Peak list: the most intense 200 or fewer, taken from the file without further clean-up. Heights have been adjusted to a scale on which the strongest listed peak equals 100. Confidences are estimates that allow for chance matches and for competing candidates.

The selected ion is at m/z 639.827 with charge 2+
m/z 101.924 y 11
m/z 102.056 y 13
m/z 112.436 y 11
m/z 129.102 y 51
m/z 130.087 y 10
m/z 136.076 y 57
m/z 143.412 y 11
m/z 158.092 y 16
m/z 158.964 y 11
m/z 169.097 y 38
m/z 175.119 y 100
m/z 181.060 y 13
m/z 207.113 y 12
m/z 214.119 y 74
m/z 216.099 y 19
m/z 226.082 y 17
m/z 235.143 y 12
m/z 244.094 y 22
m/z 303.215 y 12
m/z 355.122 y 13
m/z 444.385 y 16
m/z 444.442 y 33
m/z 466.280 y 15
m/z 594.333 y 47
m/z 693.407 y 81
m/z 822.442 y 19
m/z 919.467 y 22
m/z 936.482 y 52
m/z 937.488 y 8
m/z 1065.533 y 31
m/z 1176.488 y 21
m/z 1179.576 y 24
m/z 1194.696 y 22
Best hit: VNENEVQYKR
How sure: 99%
Chemical formula: C54H87N17O19 | Intensity explained: 69% | Bond coverage: 9 of 9 | Neutral mass: 1277.639 Da
Assigned peaks: y1 at 175.119, y5 at 693.407, b2 at 214.119, Imm-Y at 136.076, y7 at 936.482, y4 at 594.333, y8 at 1065.533, y9 at 1179.576, y7-17 at 919.467, NE internal at 244.094, y6 at 822.442, NE-28 internal at 216.099, NE-18 internal at 226.082, y1-17 at 158.092, y3 at 466.280, Imm-E at 102.056, y2 at 303.215, y7 isotope at 937.488

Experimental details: Sample details: material: cell pellet. Peptides were produced with trypsin as the protease. Instrument of acquisition: Q Exactive.